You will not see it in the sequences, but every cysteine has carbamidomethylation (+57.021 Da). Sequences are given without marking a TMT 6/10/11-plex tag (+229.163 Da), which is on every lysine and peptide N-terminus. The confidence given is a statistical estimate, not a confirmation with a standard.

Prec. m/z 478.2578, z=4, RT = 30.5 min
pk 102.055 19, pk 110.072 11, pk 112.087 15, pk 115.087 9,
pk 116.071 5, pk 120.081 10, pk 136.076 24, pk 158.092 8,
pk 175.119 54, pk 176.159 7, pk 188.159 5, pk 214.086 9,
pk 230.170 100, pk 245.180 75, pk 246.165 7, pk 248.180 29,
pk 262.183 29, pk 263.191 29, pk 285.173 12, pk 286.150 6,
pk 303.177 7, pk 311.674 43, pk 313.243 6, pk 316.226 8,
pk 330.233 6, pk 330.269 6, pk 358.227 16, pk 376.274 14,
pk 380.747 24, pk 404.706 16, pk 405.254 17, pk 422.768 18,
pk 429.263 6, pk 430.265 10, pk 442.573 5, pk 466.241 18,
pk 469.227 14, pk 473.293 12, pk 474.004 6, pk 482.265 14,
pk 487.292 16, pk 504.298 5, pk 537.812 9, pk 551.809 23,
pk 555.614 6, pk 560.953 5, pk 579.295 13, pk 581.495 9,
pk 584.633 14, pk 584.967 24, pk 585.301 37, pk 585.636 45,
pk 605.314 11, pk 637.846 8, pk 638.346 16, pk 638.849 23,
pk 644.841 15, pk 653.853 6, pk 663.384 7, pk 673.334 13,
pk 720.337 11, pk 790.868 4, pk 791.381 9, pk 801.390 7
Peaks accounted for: y1 +R = 175.12; y2 +Q = 303.18; y3 +Y = 466.24; y4++ +R = 311.67; y6++ +AD = 404.71; y7++ +E = 469.23; b1 +Q = 358.23; b3++ +EK = 422.77; b4++ +E = 487.29; b5++ +E = 551.81; b7++ +AD = 644.84; b8+++ +R = 482.27; y1-NH3 = 158.09; y2-NH3 = 286.15; y4-NH3 = 605.31; y5-NH3 = 720.34; y6-NH3 = 791.38; a1 = 330.23; precursor-NH3++++ = 474.00; imm. E = 102.06; imm. R-NH3 = 112.09; imm. Y = 136.08; whole tag = 230.17
Proposed peptide: QEKEEADRYQR (99%)
Mods: only the fixed ones
Chemical formula: C75[13C]8H134N22[15N]2O27
Calculated mass: 1909.0059 Da
Explained intensity: 44%
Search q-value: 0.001
Protein match: Structural maintenance of chromosomes protein 1A (Smc1a, Q9CU62)
Organism: Mus musculus
Order taken from the database: E2-K3, A6-D7

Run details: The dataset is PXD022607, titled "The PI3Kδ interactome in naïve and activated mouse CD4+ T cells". Sample species: Mus musculus. Conditions of this sample: material: CD4+ T cell blasts; extract: streptavidin affinity purification; mixed: p110δ-AviTag vs control pull-down, unstimulated vs TCR-stimulated. The peptides come from proteins digested with trypsin. Precursors were fragmented using HCD; instrument: Q Exactive Plus.